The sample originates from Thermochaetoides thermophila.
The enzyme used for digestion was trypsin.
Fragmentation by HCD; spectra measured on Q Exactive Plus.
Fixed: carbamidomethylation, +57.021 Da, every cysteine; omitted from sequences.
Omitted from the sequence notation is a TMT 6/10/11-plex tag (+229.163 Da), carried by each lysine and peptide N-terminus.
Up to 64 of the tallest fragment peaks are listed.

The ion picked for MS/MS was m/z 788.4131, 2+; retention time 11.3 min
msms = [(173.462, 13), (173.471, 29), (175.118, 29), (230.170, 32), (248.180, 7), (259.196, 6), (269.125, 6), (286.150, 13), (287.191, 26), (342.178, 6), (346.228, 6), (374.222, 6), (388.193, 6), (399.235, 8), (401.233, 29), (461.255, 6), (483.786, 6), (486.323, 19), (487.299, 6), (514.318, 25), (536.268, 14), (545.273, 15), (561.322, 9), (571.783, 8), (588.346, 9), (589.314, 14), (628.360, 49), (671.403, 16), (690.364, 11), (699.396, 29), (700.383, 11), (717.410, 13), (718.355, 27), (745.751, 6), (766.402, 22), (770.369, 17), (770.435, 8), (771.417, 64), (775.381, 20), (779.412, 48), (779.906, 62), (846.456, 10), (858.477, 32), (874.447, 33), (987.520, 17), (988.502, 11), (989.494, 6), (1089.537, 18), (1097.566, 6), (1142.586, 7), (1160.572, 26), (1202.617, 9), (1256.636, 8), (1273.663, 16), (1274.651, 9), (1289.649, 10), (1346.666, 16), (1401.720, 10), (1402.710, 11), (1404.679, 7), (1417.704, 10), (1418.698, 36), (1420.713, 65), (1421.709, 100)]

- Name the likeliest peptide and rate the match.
  - GSSQEGVNTALQR, probability 99%

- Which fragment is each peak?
  175.118 → y1
487.299 → y4
588.346 → y5
401.233 → y7++
858.477 → y8
987.520 → y9
1202.617 → y11
1289.649 → y12
287.191 → b1
374.222 → b2
461.255 → b3
589.314 → b4
718.355 → b5
775.381 → b6
874.447 → b7
988.502 → b8
1089.537 → b9
1160.572 → b10
1273.663 → b11
1401.720 → b12
286.150 → y2-NH3
399.235 → y3-NH3
1097.566 → y10-H2O
1256.636 → b11-NH3
259.196 → a1
346.228 → a2
561.322 → a4
690.364 → a5
846.456 → a7
779.412 → precursor-H2O++
779.906 → precursor-NH3++
230.170 → whole tag

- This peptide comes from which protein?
  Uncharacterized protein (CTHT_0016810, G0S2D1, Chaetomium thermophilum), residues 242 to 254.

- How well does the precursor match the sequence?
  Error in ppm: -6.3 (calculated m/z 788.4180).

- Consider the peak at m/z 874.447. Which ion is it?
  m/z 874.447 is due to b7, that is, the first 7 residues (GSSQEGV), charge 1+.

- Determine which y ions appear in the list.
  y1, y4, y5, y7, y8, y9, y11 and y12.